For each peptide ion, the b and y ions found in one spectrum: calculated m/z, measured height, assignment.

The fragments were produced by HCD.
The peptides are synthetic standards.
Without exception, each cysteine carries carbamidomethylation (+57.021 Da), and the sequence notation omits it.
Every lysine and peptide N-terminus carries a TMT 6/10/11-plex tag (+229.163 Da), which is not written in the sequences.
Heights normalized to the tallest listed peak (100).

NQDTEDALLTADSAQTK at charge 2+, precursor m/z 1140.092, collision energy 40
<pre>
1516.733: 6 b_12
1347.768: 8 y_11
1330.669: 5 b_10
1229.621: 14 b_9
1163.647: 10 y_9
1116.537: 41 b_8
1050.563: 17 y_8
1003.453: 57 b_7
949.515: 11 y_7
932.416: 100 b_6
878.478: 9 y_6
817.389: 18 b_5
763.451: 36 y_5
688.346: 11 b_4
676.419: 14 y_4
605.382: 20 y_3
587.299: 80 b_3
477.323: 41 y_2
472.272: 19 b_2
376.276: 66 y_1
344.213: 47 b_1
</pre>

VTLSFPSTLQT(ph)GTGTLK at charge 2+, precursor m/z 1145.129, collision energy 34
<pre>
1512.787: 14 y_12
1303.746: 22 b_10
1175.687: 12 b_9
1062.603: 20 b_8
805.498: 62 y_6
777.471: 100 b_5
647.429: 38 y_4
630.402: 99 b_4
590.407: 10 y_3
543.370: 55 b_3
489.360: 25 y_2
430.286: 54 b_2
376.276: 90 y_1
329.239: 58 b_1
</pre>

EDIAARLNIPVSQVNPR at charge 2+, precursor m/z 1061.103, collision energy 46
<pre>
1236.706: 3 y_11
1123.622: 4 y_10
1112.626: 3 b_8
1009.579: 2 y_9
896.495: 17 y_8
885.499: 2 b_6
824.486: 5 y_15^2
818.965: 3 b_13^2
799.442: 2 y_7
754.935: 3 b_12^2
729.398: 17 b_5
711.419: 2 b_11^2
700.374: 4 y_6
661.885: 6 b_10^2
658.361: 31 b_4
613.342: 6 y_5
587.324: 25 b_3
556.817: 10 b_8^2
485.283: 4 y_4
474.240: 100 b_2
386.215: 5 y_3
359.213: 19 b_1
272.172: 31 y_2
175.119: 24 y_1
</pre>

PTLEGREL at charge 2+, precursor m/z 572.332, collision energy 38
<pre>
817.441: 19 y_7
727.419: 31 b_5
716.394: 15 y_6
670.397: 100 b_4
603.310: 14 y_5
541.355: 52 b_3
506.785: 32 b_7^2
474.267: 100 y_4
442.264: 70 b_6^2
428.271: 41 b_2
417.246: 4 y_3
261.145: 3 y_2
132.102: 19 y_1
</pre>

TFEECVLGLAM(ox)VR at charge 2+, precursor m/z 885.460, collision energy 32
<pre>
1595.801: 9 b_12
1496.733: 8 b_11
1439.702: 30 y_12
1349.697: 36 b_10
1292.634: 17 y_11
1278.660: 41 b_9
1165.576: 62 b_8
1163.591: 26 y_10
1108.555: 69 b_7
1034.549: 22 y_9
995.471: 75 b_6
896.402: 53 b_5
874.518: 12 y_8
775.449: 24 y_7
736.371: 60 b_4
662.365: 32 y_6
607.329: 76 b_3
605.344: 6 y_5
492.260: 12 y_4
478.286: 39 b_2
421.223: 6 y_3
331.218: 100 b_1
274.187: 23 y_2
175.119: 78 y_1
</pre>

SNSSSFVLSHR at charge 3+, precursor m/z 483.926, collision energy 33
<pre>
938.478: 13 b_7
845.463: 10 y_7
839.410: 38 b_6
758.431: 18 y_6
692.341: 61 b_5
638.330: 5 b_10^2
611.362: 46 y_5
605.309: 16 b_4
518.277: 17 b_3
512.294: 100 y_4
431.245: 14 b_2
399.210: 51 y_3
312.178: 10 y_2
306.185: 4 y_5^2
256.651: 6 y_4^2
175.119: 46 y_1
</pre>

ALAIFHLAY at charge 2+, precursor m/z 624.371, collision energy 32
<pre>
882.540: 6 b_6
745.481: 100 b_5
598.413: 32 b_4
533.834: 20 b_8^2
503.261: 3 y_4
498.316: 31 b_7^2
485.328: 10 b_3
441.774: 98 b_6^2
414.291: 2 b_2
301.207: 1 b_1
253.118: 2 y_2
182.081: 2 y_1
</pre>

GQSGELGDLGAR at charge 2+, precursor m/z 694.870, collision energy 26
<pre>
1214.621: 7 b_11
1143.584: 4 b_10
1102.549: 3 y_11
1086.563: 6 b_9
974.490: 28 y_10
973.479: 92 b_8
887.458: 4 y_9
858.452: 2 b_7
801.430: 6 b_6
701.394: 10 y_7
688.346: 14 b_5
588.310: 2 y_6
559.304: 1 b_4
502.282: 3 b_3
416.262: 100 y_4
415.250: 6 b_2
303.178: 2 y_3
287.192: 3 b_1
175.119: 10 y_1
</pre>

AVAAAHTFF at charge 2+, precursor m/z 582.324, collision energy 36
<pre>
750.446: 3 b_6
613.387: 100 b_5
542.350: 45 b_4
499.785: 3 b_8^2
471.313: 15 b_3
426.250: 15 b_7^2
400.276: 7 b_2
375.727: 17 b_6^2
313.155: 2 y_2
301.207: 4 b_1
166.086: 1 y_1
</pre>